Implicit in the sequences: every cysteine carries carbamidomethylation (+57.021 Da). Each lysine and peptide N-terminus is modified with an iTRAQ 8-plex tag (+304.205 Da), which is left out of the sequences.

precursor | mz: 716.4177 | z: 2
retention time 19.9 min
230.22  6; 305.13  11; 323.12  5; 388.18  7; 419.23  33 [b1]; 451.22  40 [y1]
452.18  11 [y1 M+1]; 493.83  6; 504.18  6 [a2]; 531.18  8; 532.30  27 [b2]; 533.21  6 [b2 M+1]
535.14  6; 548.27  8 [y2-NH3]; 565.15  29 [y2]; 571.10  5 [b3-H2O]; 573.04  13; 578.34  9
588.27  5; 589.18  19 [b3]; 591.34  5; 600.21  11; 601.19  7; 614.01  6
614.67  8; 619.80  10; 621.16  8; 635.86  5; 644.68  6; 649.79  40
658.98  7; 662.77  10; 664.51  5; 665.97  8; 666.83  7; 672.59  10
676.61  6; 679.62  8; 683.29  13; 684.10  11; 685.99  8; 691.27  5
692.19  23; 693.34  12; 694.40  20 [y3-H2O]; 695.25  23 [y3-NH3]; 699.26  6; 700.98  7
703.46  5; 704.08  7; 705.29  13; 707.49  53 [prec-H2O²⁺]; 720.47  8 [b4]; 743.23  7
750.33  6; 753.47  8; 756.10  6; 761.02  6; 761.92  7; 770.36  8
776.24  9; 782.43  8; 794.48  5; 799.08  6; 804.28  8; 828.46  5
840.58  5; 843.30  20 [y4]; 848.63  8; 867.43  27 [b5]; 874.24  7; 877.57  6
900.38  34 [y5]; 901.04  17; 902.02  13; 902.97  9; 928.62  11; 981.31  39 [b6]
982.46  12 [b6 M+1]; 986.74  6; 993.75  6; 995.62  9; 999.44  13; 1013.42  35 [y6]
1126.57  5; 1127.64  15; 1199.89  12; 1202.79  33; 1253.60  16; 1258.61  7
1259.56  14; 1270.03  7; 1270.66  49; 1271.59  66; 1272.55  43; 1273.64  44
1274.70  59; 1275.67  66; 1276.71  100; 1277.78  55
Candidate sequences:
1. NLGMFNK (confidence 0.98)
Modified residues: only the fixed ones; Molecular formula: C50[13C]14H106N16[15N]2O16S; Precursor mass error: +3.0 ppm; Explained intensity: 28%; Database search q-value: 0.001; From protein: Enhancer of mRNA-decapping protein 3 (EDC3, P39998); Position in protein: 110-116; Organism: Saccharomyces cerevisiae; Measured neutral mass: 1430.821 Da; Order not fixed by the main ion series: none

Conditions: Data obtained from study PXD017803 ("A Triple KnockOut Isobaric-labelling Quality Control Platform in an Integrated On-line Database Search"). Derived from Saccharomyces cerevisiae. Digestion: trypsin. Fragmentation was carried out by CID. Fragment tolerance: 0.5 m/z.